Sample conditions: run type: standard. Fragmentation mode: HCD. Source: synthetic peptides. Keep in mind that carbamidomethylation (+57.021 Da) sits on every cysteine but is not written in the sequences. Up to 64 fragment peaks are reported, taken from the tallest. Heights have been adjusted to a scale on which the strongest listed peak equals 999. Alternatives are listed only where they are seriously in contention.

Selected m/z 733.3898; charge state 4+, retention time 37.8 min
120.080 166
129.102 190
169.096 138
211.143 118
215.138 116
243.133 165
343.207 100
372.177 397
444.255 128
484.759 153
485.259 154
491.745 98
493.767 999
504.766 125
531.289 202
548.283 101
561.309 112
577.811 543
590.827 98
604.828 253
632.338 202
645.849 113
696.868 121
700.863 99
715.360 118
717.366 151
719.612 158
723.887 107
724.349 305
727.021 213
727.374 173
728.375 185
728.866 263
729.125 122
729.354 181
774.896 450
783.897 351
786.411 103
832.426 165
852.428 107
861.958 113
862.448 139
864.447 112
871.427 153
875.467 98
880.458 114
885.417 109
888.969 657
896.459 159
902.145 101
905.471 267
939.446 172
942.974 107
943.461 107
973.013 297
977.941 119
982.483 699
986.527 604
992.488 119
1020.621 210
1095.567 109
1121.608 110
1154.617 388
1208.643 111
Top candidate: KLQAHMVAEISPSSSPLPAPGSLTSTPAR (90%)
Monoisotopic mass: 2929.5331 Da | Error: -1.0 ppm | Explained intensity: 56% | Observed mass: 2929.530 Da | Stretches of unproven order: K1-E9, P12-S13, P18-A19, P20-L23, P27-R29
Assignments:
493.767 → y10^2+
888.969 → b17^2+
986.527 → y10
577.811 → y12^2+
774.896 → b15-H2O^2+
1154.617 → y12
783.897 → b15^2+
973.013 → b19^2+
905.471 → y19^2+
604.828 → b11^2+
632.338 → y6
531.289 → y5
243.133 → EI internal
832.426 → b16^2+
896.459 → y19-H2O^2+
485.259 → y10-H2O^2+ M+1
484.759 → y10-H2O^2+
169.096 → PA internal
444.255 → y4
504.766 → b9^2+
696.868 → b13^2+
211.143 → PL internal
215.138 → LT internal
880.458 → b17-NH3^2+
861.958 → y18^2+
561.309 → b10^2+
1208.643 → b11
1121.608 → b10
343.207 → y3